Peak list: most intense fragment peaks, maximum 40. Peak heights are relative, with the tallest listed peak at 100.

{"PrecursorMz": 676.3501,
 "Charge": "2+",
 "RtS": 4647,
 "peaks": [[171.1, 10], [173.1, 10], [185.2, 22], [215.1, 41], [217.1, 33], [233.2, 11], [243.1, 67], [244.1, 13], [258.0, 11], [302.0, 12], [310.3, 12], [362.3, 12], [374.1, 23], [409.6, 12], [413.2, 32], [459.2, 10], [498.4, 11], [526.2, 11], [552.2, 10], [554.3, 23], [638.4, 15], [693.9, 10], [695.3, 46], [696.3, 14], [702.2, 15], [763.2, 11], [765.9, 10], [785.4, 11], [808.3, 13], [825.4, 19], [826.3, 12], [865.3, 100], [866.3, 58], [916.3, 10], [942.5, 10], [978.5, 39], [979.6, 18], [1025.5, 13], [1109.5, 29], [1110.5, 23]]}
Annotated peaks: {"865.3": "y8", "243.1": "b2", "866.3": "y8 M+1", "695.3": "y6", "215.1": "a2", "978.5": "y9", "1109.5": "y10", "374.1": "b3", "1110.5": "y10 M+1", "979.6": "y9 M+1", "808.3": "y7", "526.2": "b5-H2O", "258.0": "y2-NH3", "459.2": "a4"}
Ranking:
1. LEMIGLGFSEQK (secure)
Error: +0.2 ppm | Matched intensity: 57% | Backbone bonds with an ion: 5 of 11 | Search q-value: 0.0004 | From protein: Uncharacterized protein (HMPREF0389_01075, D6GQU9) | Protein's organism: Filifactor alocis

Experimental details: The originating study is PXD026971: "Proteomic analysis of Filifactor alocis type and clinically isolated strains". Species sampled: Filifactor alocis. Experimental condition: material: cells; medium: fastidious anaerobe agar; time: 3 days; extract: tryptic digest (PreOmics iST). For digestion, trypsin was used. Measured on Orbitrap Fusion (HCD). Fragment masses are of low resolution, good to about 0.5 m/z.